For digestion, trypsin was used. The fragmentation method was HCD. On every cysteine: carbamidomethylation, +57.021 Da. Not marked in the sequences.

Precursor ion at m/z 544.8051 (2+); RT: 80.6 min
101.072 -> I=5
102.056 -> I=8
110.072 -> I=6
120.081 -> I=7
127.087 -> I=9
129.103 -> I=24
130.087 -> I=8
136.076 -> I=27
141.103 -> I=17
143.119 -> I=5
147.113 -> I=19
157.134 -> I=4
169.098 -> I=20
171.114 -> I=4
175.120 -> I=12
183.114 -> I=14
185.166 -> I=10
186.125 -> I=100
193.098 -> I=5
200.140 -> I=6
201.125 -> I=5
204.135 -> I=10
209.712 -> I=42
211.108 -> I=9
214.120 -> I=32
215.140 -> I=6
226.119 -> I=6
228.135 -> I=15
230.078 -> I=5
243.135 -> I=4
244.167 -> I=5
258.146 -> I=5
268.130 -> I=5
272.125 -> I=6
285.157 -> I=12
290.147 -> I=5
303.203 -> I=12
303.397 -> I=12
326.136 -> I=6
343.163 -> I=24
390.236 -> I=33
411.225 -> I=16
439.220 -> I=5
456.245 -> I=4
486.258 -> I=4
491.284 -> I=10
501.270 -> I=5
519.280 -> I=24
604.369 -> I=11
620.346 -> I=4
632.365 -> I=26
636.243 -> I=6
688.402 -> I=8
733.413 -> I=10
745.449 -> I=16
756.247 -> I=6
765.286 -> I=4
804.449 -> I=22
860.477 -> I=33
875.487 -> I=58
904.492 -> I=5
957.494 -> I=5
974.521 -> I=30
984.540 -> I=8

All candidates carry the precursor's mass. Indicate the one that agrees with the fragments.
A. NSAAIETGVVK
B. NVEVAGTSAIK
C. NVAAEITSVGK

(C)

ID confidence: confident
Fragment annotation: 102.056: imm(E) | 129.103: y1-H2O | 130.087: y1-NH3 | 147.113: y1 | 186.125: a2 | 204.135: y2 | 214.120: b2 | 268.130: b3-NH3 | 272.125: int(AAE) | 285.157: b3 | 303.203: y3 | 390.236: y4 | 491.284: y5 | 604.369: y6 | 733.413: y7 | 804.449: y8 | 875.487: y9
Probable second peptide in the scan: INDLIESGVK (2+), giving 228.135: b2 | 343.163: b3 | 456.245: b4 | 519.280: y5 | 632.365: y6 | 745.449: y7 | 860.477: y8 | 974.521: y9